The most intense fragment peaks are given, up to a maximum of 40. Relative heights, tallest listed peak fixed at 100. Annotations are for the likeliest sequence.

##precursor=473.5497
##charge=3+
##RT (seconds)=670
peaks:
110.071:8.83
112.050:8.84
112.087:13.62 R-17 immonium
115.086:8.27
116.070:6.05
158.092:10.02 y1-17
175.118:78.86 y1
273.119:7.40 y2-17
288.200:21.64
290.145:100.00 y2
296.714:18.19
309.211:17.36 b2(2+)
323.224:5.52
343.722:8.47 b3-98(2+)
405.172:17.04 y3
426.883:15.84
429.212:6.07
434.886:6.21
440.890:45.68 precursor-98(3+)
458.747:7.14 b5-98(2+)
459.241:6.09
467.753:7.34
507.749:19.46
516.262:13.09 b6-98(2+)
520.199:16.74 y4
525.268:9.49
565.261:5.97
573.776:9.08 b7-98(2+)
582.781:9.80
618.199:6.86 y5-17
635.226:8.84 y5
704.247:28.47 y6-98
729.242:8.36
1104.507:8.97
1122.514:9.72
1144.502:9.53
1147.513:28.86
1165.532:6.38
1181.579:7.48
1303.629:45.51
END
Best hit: [TMTpro]-RRS[Phospho]DDDDR
Estimated confidence: 0.99
Intensity explained: 57%
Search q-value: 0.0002
Protein: Nuclear cap-binding protein subunit 1 (Ncbp1, Q3UYV9)
Position in protein: 672-679
Protein's organism: Mus musculus
Stretches of unproven order: R1-R2

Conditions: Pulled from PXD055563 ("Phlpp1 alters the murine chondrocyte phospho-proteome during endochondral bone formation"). Organism(s): Mus musculus. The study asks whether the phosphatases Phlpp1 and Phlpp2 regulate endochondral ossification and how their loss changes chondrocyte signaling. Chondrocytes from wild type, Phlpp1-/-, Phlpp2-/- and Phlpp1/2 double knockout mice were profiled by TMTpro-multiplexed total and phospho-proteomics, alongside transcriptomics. The sample: material: chondrocytes; extract: phosphopeptide enriched (Fe-NTA); fraction: 01. Cleaved with trypsin. Instrument for these spectra: Orbitrap Fusion Lumos.